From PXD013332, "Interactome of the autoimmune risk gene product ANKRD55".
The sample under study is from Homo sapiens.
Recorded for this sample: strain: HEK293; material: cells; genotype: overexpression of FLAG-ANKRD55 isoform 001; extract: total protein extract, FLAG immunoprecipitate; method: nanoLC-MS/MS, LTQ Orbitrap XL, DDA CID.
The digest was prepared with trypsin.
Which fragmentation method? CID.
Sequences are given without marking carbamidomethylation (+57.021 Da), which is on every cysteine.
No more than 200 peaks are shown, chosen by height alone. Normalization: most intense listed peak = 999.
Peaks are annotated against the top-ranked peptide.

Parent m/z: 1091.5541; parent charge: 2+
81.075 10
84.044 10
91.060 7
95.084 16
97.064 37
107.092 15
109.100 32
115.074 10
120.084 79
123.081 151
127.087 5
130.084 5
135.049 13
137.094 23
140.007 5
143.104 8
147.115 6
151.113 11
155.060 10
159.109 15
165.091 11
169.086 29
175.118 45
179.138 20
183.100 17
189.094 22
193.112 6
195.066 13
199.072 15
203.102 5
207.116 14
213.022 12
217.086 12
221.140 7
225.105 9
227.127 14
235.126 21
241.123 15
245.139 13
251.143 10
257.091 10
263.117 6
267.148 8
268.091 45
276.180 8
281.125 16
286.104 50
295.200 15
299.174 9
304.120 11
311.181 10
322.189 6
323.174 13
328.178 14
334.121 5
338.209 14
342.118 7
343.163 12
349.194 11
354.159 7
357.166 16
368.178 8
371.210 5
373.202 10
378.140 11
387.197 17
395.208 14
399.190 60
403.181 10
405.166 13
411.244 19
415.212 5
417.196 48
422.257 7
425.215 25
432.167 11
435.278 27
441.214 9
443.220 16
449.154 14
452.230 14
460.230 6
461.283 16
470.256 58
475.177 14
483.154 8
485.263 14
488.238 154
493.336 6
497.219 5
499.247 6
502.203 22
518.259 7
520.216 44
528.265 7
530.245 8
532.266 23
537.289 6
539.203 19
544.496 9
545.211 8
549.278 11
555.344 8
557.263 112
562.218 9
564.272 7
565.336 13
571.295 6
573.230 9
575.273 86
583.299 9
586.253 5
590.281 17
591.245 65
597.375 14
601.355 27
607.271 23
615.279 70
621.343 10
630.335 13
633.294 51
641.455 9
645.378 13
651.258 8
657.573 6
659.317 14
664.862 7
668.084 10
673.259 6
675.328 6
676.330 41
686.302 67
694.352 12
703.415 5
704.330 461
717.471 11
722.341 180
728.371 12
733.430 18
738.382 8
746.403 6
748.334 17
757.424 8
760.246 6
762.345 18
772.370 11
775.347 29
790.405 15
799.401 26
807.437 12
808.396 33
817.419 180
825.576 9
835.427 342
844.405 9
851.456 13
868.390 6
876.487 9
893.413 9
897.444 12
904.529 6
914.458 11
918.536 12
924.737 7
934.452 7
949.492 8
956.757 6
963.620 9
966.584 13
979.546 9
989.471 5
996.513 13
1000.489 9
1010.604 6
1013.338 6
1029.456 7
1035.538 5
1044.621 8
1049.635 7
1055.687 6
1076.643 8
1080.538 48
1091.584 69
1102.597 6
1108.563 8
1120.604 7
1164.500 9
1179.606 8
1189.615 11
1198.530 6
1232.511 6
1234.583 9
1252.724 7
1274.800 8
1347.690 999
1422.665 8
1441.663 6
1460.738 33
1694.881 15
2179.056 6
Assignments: 175.118 -> y1+ +R; 322.189 -> y2+ +F; 435.278 -> y3+ +L; 738.382 -> y6+ +TSD; 851.456 -> y7+ +L; 1080.538 -> y9+ +ND; 1179.606 -> y10+ +V; 1347.690 -> y12+ +PA; 1694.881 -> y15+ +SFI; 217.086 -> b2+ +DT; 304.120 -> b3+ +S; 417.196 -> b4+ +L; 488.238 -> b5+ +A; 575.273 -> b6+ +S; 722.341 -> b7+ +F; 835.427 -> b8+ +I; 1102.597 -> b11+ +PAV; 199.072 -> b2-H2O+; 286.104 -> b3-H2O+; 399.190 -> b4-H2O+; 557.263 -> b6-H2O+; 704.330 -> b7-H2O+; 817.419 -> b8-H2O+; 914.458 -> b9-H2O+; 343.163 -> internal NDL; 120.084 -> imm(F)
Rank 1: DTSLASFIPAVNDLTSDLFR
P(correct): 99%
Close rivals: none close
Molecular formula: C97H152N24O33
Matched intensity: 54%
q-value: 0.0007
Source protein: HAUS augmin-like complex subunit 1 (HAUS1, Q96CS2)
Protein positions: 109-128
Organism: Homo sapiens
Measured neutral mass: 2181.094 Da
Order not fixed by the main ion series: D1-T2, P9-A10, N12-D13, T15-D17